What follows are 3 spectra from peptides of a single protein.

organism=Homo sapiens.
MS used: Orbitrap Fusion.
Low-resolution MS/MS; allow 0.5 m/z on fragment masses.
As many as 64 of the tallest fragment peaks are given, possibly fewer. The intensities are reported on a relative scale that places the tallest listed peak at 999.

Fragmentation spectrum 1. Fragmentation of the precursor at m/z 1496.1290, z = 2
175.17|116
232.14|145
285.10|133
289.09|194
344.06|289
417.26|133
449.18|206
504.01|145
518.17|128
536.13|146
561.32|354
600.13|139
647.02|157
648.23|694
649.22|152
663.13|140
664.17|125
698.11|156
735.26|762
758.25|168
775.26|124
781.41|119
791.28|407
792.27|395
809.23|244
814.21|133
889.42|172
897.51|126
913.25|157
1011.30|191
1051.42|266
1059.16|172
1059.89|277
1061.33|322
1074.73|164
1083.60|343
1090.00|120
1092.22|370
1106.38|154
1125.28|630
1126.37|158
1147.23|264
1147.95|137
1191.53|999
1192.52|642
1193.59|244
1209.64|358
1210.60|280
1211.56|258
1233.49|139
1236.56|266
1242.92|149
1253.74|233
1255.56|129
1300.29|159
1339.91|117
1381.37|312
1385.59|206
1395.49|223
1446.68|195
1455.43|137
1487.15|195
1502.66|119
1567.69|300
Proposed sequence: QSSYSQQPYNNQGQQQNM[Oxidation]ESSGSQGGR
Conf.: very high
Could also be: n/a
Interpreted peaks:
175.17|116 (y1)
232.14|145 (y2)
285.10|133 (b3-H2O)
289.09|194 (y3)
344.06|289 (n/a)
417.26|133 (y4)
449.18|206 (b4-NH3)
504.01|145 (y5)
518.17|128 (n/a)
536.13|146 (b5-NH3)
561.32|354 (y6)
600.13|139 (n/a)
647.02|157 (n/a)
648.23|694 (y7)
649.22|152 (y7 M+1)
663.13|140 (b6-H2O)
664.17|125 (n/a)
698.11|156 (n/a)
735.26|762 (y8)
758.25|168 (n/a)
775.26|124 (n/a)
781.41|119 (a7)
791.28|407 (b7-H2O)
792.27|395 (n/a)
809.23|244 (b7)
814.21|133 (n/a)
889.42|172 (b8-NH3)
897.51|126 (n/a)
913.25|157 (n/a)
1011.30|191 (y10)
1051.42|266 (b9-H2O)
1059.16|172 (n/a)
1059.89|277 (n/a)
1061.33|322 (n/a)
1074.73|164 (n/a)
1083.60|343 (n/a)
1090.00|120 (n/a)
1092.22|370 (y20^2)
1106.38|154 (n/a)
1125.28|630 (y11)
1126.37|158 (y11 M+1)
1147.23|264 (n/a)
1147.95|137 (n/a)
1191.53|999 (n/a)
1192.52|642 (n/a)
1193.59|244 (n/a)
1209.64|358 (n/a)
1210.60|280 (n/a)
1211.56|258 (n/a)
1233.49|139 (n/a)
1236.56|266 (n/a)
1242.92|149 (n/a)
1253.74|233 (n/a)
1255.56|129 (n/a)
1300.29|159 (n/a)
1339.91|117 (n/a)
1381.37|312 (y13)
1385.59|206 (n/a)
1395.49|223 (n/a)
1446.68|195 (n/a)
1455.43|137 (n/a)
1487.15|195 (parent-H2O^2)
1502.66|119 (n/a)
1567.69|300 (n/a)

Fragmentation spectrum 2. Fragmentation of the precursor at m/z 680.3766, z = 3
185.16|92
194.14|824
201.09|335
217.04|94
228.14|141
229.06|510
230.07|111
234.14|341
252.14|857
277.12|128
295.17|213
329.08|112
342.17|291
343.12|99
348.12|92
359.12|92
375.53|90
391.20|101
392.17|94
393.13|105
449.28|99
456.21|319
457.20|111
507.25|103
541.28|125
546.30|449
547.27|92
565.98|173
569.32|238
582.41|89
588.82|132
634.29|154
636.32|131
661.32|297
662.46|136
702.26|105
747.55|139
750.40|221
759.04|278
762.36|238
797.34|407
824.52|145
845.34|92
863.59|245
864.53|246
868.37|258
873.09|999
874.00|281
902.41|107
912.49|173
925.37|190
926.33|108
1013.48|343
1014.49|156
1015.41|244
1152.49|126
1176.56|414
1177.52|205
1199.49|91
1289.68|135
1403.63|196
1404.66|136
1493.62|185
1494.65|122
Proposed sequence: TGK[Label:13C(6)15N(2)]PMINLYTDK[Label:13C(6)15N(2)]DTGK[Label:13C(6)15N(2)]PK[Label:13C(6)15N(2)]
Conf.: very high
Could also be: n/a
Interpreted peaks:
185.16|92 (n/a)
194.14|824 (n/a)
201.09|335 (n/a)
217.04|94 (n/a)
228.14|141 (n/a)
229.06|510 (n/a)
230.07|111 (n/a)
234.14|341 (y2-H2O)
252.14|857 (y2)
277.12|128 (b3-H2O)
295.17|213 (b3)
329.08|112 (n/a)
342.17|291 (n/a)
343.12|99 (n/a)
348.12|92 (n/a)
359.12|92 (n/a)
375.53|90 (n/a)
391.20|101 (n/a)
392.17|94 (n/a)
393.13|105 (y10^3)
449.28|99 (n/a)
456.21|319 (n/a)
457.20|111 (n/a)
507.25|103 (y9^2)
541.28|125 (n/a)
546.30|449 (y5)
547.27|92 (y5 M+1)
565.98|173 (n/a)
569.32|238 (n/a)
582.41|89 (y15^3)
588.82|132 (y10^2)
634.29|154 (n/a)
636.32|131 (b6)
661.32|297 (y6)
662.46|136 (y6 M+1)
702.26|105 (y12^2)
747.55|139 (b13^2)
750.40|221 (b7)
759.04|278 (y13^2)
762.36|238 (n/a)
797.34|407 (y7)
824.52|145 (y14^2)
845.34|92 (b8-H2O)
863.59|245 (n/a)
864.53|246 (n/a)
868.37|258 (n/a)
873.09|999 (y15^2)
874.00|281 (n/a)
902.41|107 (n/a)
912.49|173 (y8)
925.37|190 (n/a)
926.33|108 (n/a)
1013.48|343 (y9)
1014.49|156 (y9 M+1)
1015.41|244 (n/a)
1152.49|126 (n/a)
1176.56|414 (y10)
1177.52|205 (y10 M+1)
1199.49|91 (n/a)
1289.68|135 (y11)
1403.63|196 (y12)
1404.66|136 (y12 M+1)
1493.62|185 (b13)
1494.65|122 (b13 M+1)

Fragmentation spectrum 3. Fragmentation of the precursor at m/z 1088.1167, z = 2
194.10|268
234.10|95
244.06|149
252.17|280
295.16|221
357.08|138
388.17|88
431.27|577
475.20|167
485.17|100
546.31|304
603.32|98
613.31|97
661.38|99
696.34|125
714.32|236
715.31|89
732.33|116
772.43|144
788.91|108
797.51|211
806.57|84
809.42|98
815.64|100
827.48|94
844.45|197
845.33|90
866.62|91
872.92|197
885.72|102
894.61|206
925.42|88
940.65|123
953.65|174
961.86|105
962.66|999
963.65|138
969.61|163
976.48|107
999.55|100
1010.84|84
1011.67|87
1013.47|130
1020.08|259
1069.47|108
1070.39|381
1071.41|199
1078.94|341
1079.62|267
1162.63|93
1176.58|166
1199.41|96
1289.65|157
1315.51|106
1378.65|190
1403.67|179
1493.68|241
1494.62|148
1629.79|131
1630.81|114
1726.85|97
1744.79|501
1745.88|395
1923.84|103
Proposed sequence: K[Label:13C(6)15N(2)]TGK[Label:13C(6)15N(2)]PMINLYTDK[Label:13C(6)15N(2)]DTGK[Label:13C(6)15N(2)]PK[Label:13C(6)15N(2)]
Conf.: very high
Could also be: n/a
Interpreted peaks:
194.10|268 (n/a)
234.10|95 (y2-H2O)
244.06|149 (n/a)
252.17|280 (y2)
295.16|221 (b3)
357.08|138 (n/a)
388.17|88 (y3)
431.27|577 (b4)
475.20|167 (n/a)
485.17|100 (n/a)
546.31|304 (y5)
603.32|98 (n/a)
613.31|97 (n/a)
661.38|99 (y6)
696.34|125 (n/a)
714.32|236 (n/a)
715.31|89 (n/a)
732.33|116 (n/a)
772.43|144 (b7)
788.91|108 (n/a)
797.51|211 (y7)
806.57|84 (n/a)
809.42|98 (n/a)
815.64|100 (b14^2 or y14-H2O^2)
827.48|94 (n/a)
844.45|197 (n/a)
845.33|90 (n/a)
866.62|91 (n/a)
872.92|197 (y15^2)
885.72|102 (n/a)
894.61|206 (b16^2 or y8-H2O)
925.42|88 (n/a)
940.65|123 (n/a)
953.65|174 (n/a)
961.86|105 (n/a)
962.66|999 (b17^2)
963.65|138 (n/a)
969.61|163 (y17^2)
976.48|107 (n/a)
999.55|100 (b9)
1010.84|84 (n/a)
1011.67|87 (n/a)
1013.47|130 (y9)
1020.08|259 (y18^2)
1069.47|108 (n/a)
1070.39|381 (n/a)
1071.41|199 (n/a)
1078.94|341 (parent-H2O^2)
1079.62|267 (n/a)
1162.63|93 (b10)
1176.58|166 (y10)
1199.41|96 (n/a)
1289.65|157 (y11)
1315.51|106 (n/a)
1378.65|190 (b12)
1403.67|179 (y12)
1493.68|241 (n/a)
1494.62|148 (n/a)
1629.79|131 (b14)
1630.81|114 (n/a)
1726.85|97 (y15-H2O)
1744.79|501 (y15)
1745.88|395 (y15 M+1)
1923.84|103 (n/a)

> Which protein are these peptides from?
TATA-binding protein-associated factor 2N (TAF15, Q92804).

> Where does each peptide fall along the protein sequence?
QSSYSQQPYNNQGQQQNMESSGSQGGR (75-101), KTGKPMINLYTDKDTGKPK (265-283), TGKPMINLYTDKDTGKPK (266-283).

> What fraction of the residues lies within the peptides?
They cover 46 of 592 residues (8%).